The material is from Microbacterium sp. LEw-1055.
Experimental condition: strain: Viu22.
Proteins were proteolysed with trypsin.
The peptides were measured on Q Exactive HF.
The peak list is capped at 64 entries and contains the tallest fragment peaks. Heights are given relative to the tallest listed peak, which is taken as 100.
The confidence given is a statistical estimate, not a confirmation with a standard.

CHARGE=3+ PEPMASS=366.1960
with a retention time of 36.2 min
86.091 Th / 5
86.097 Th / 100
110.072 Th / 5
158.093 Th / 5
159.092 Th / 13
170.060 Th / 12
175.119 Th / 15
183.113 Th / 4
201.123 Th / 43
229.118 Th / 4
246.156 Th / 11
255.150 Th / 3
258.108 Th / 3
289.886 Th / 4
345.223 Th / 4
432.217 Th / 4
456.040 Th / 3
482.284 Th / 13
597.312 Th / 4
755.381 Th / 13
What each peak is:
y1 175.119
y2 246.156
y3 345.223
y4 482.284
y5 597.312
y7 755.381
b2 229.118
y1-NH3 158.093
a2 201.123
imm L/I 86.097
imm H 110.072
Call: IDLGTDHVAR (secure, 99%)
Modifications: none; Share of listed intensity explained: 81%; Bonds covered: 7 of 9; Neutral mass: 1095.566 Da; Order taken from the database: I1-D2, G4-T5